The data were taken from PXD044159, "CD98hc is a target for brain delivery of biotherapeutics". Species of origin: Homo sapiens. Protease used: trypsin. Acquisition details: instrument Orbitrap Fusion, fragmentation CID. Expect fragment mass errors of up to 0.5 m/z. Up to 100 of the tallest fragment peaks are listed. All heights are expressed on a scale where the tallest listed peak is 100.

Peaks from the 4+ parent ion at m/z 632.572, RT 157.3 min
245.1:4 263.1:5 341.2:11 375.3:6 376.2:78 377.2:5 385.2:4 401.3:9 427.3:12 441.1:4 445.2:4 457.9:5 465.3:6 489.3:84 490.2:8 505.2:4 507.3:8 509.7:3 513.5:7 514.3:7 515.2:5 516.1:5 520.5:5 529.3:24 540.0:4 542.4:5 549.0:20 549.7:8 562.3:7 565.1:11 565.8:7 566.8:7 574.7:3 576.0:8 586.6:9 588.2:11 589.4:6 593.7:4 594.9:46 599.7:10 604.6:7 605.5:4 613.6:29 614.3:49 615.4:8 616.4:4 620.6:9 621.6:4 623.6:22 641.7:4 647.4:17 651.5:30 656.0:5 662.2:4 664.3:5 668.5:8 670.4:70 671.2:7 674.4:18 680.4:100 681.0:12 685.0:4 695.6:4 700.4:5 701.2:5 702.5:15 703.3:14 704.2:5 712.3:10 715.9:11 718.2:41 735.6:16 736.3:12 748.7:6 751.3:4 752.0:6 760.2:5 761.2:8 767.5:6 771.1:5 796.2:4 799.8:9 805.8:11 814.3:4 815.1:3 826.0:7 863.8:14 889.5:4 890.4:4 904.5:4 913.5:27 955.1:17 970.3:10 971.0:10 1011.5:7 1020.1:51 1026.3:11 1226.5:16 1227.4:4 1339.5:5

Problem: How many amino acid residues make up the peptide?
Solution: Peptide length = 22 residues.

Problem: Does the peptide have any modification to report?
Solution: Yes, namely a TMT 6/10/11-plex tag on K22.

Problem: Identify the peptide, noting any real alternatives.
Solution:
#1 NPGVGNGDDEAAELMQQVNVLK[+229.1629] (0.99)

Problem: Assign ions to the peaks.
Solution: y2 (489.3), y1 (376.2), b14²⁺ (670.4), b20²⁺ (1020.1), y8²⁺ (594.9), y9²⁺ (651.5), b13²⁺ (613.6), b18²⁺ (913.5), y7²⁺ (529.3), b12²⁺ (549.0), b13 (1226.5), b15²⁺ (735.6), y4 (702.5), b17²⁺ (863.8), b11 (1026.3), y10²⁺ (715.9), b19²⁺ (970.3), y5²⁺ (401.3), b16²⁺ (799.8), y2 M+1 (490.2), y6²⁺ (465.3), y1 M+1 (377.2), b14 (1339.5), y2²⁺ (245.1), b13 M+1 (1227.4)